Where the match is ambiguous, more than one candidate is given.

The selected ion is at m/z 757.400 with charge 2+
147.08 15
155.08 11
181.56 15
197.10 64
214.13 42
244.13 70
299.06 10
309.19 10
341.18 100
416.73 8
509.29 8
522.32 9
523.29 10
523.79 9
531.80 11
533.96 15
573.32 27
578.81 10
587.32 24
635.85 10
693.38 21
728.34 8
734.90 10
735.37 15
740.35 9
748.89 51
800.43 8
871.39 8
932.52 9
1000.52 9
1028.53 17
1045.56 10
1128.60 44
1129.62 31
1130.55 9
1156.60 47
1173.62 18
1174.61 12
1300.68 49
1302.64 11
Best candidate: GRPPRPAQGQQPPQ (90%)
Modifications: none
Chemical formula: C64H104N24O19
Calculated mass: 1512.7910 Da
Cleavages seen: 5 of 13
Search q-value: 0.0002
Source protein: Basic salivary proline-rich protein 4 (PRB4, P10163)
Location: 297-310
Species: Homo sapiens
Precursor neutral mass: 1512.785 Da
Explained peaks: 147.08 y1; 197.10 b2-NH3; 214.13 b2; 244.13 y2; 341.18 y3; 523.29 b10 2+; 578.81 b11-NH3 2+; 587.32 b11 2+; 635.85 b12 2+; 748.89 prec-NH3 2+; 1028.53 b10-NH3; 1045.56 b10; 1156.60 b11-NH3; 1173.62 b11; 1300.68 y12

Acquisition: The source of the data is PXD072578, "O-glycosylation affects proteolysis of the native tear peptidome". Taxon: Homo sapiens. Experimental condition: material: tear fluid; extract: endogenous peptides (10 kDa filtrate). Digestion enzyme: none used. The fragmentation method was HCD, and the measurements were made on Orbitrap Eclipse.